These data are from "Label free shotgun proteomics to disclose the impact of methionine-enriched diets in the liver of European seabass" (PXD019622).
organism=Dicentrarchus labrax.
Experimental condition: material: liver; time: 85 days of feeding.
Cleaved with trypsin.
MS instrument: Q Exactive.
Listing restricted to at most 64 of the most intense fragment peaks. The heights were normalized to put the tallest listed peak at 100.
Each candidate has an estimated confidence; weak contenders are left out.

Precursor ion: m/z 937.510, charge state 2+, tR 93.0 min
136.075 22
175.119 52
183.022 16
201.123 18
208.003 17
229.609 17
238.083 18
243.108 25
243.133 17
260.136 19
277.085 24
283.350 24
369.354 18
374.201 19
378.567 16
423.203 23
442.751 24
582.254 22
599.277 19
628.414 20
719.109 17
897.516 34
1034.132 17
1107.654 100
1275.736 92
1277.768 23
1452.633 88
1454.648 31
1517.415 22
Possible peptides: {"LENQNPAPLGPDQVLLR": "90%"}
Molecular formula: C82H136N24O26
Explained intensity: 45%
Bond coverage: 6 of 16
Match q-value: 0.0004
Protein match: Phospholipid-transporting ATPase (atp8a2, A0A8C4EJH2)
Protein positions: 256-272
Organism: Dicentrarchus labrax
Observed mass: 1873.005 Da
Order not shown by the fragments: L1-E2, N3-N5, P6-A7, P8-L9, G10-D12, Q13-L16
Ions assigned:
1107.654  y10
1275.736  y12
175.119  y1
897.516  y8
243.108  internal NQ
582.254  b5-NH3
628.414  y5
599.277  b5
243.133  b2